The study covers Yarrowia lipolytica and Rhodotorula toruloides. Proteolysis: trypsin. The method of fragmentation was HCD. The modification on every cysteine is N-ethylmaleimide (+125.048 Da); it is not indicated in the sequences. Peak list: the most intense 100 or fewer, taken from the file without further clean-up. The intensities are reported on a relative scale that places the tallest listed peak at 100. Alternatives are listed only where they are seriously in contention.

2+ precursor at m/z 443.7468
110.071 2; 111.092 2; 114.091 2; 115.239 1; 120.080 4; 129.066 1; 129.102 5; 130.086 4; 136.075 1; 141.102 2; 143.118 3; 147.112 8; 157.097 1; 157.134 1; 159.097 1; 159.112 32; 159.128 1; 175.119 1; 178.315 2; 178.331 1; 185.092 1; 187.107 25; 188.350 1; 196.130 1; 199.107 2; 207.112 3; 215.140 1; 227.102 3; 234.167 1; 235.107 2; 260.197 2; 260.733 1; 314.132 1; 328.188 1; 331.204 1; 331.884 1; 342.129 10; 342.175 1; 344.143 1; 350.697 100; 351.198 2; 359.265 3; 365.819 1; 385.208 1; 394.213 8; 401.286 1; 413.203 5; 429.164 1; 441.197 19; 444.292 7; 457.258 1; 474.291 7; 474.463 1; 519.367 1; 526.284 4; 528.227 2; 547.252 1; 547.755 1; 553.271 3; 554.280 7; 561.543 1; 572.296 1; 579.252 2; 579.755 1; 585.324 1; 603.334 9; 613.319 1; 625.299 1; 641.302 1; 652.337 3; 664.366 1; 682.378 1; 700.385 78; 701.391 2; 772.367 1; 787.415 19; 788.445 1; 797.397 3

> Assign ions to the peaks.
129.102 [y1-H2O]; 130.086 [y1-NH3]; 147.112 [y1]; 157.097 [internal-SP-CO]; 159.112 [a2]; 185.092 [internal-SP]; 187.107 [b2]; 199.107 [internal-PE-CO]; 227.102 [internal-PE]; 260.197 [y2]; 314.132 [internal-SPE]; 328.188 [internal-DVI]; 342.129 [internal-PED]; 344.143 [internal-EDV]; 350.697 [y6++]; 351.198 [y6++ isotope]; 359.265 [y3]; 385.208 [y7-H2O++]; 394.213 [y7++]; 413.203 [b4]; 429.164 [internal-SPED]; 441.197 [internal-PEDV]; 474.291 [y4]; 528.227 [b5]; 554.280 [internal-PEDVI]; 585.324 [y5-H2O]; 603.334 [y5]; 682.378 [y6-H2O]; 700.385 [y6]; 701.391 [y6 isotope]; 787.415 [y7]

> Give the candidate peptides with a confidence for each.
VSPEDVIK, high

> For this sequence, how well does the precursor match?
By calculation the m/z is 443.7477, which means an error of -1.9 ppm.

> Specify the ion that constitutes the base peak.
Peak at m/z 350.697, assigned y6++: the last 6 residues (PEDVIK), charge 2+.

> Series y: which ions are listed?
y1, y2, y3, y4, y5, y6 and y7.